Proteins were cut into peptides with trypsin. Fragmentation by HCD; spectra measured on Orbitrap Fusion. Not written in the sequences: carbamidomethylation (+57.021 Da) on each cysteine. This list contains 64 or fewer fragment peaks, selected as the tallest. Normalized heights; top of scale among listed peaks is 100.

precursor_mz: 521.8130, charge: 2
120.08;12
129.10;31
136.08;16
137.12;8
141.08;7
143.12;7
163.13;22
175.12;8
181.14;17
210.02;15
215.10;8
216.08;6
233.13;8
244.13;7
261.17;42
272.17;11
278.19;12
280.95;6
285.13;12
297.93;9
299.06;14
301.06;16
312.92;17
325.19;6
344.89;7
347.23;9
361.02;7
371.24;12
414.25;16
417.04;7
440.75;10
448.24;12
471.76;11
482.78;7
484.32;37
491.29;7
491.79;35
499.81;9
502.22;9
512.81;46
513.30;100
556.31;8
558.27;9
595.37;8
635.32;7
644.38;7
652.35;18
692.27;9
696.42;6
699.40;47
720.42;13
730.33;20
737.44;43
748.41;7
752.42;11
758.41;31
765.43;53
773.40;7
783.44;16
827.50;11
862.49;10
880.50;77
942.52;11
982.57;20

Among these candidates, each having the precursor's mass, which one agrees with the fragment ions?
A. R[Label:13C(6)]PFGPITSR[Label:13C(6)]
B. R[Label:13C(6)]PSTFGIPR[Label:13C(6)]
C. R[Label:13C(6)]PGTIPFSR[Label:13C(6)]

Answer B: R[Label:13C(6)]PSTFGIPR[Label:13C(6)]. Matched b and y ions by option: 5 for A, 10 for B and 5 for C.

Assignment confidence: 99%
Identified fragments:
120.08: immonium F
163.13: y_1-H2O
181.14: y_1
261.17: y_2-NH3
278.19: y_2
440.75: y_8++
512.81: p-H2O++
513.30: p-NH3++
595.37: y_5
635.32: b_6-NH3
652.35: b_6
696.42: y_6
737.44: a_7
748.41: b_7-NH3
765.43: b_7
783.44: y_7
862.49: b_8
880.50: y_8